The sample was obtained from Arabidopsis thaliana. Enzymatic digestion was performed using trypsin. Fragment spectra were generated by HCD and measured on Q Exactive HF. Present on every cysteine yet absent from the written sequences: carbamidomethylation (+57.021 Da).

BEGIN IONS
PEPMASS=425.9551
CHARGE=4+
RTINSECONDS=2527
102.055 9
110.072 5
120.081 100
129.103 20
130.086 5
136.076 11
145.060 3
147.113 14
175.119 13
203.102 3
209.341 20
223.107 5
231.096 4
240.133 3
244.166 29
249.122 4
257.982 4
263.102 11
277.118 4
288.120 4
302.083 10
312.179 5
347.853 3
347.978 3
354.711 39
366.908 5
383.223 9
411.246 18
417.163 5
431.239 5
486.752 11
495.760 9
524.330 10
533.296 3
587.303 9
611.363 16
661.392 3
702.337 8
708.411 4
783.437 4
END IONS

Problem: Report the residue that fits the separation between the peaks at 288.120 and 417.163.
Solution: Gap 129.043: glutamate (E), residue mass 129.043.

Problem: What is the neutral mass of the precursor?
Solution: Result 1699.791 Da; calc: (m/z − 1.00728) × 4.

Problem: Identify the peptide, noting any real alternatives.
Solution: TEGEFFEAEKEEKK
Match confidence: 0.99

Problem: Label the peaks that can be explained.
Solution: 102.055 imm E, 120.081 imm F, 129.103 y1-H2O, 130.086 y1-NH3, 147.113 y1, 203.102 a2, 231.096 b2, 288.120 b3, 417.163 b4, 431.239 y7(2+), 486.752 y8-H2O(2+), 495.760 y8(2+), 533.296 y4, 661.392 y5

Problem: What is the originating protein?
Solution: Large ribosomal subunit protein eL6z (RPL6A, Q9FZ76), residues 172 to 185 (other genes whose proteins hold it: 8).

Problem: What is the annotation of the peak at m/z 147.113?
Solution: m/z 147.113: y1, the last residue (K), charge 1+.

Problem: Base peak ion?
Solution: The peak at m/z 120.081 is the ion imm F, which here means the immonium ion of phenylalanine.

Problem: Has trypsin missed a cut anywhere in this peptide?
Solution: 2, namely after K10 and K13.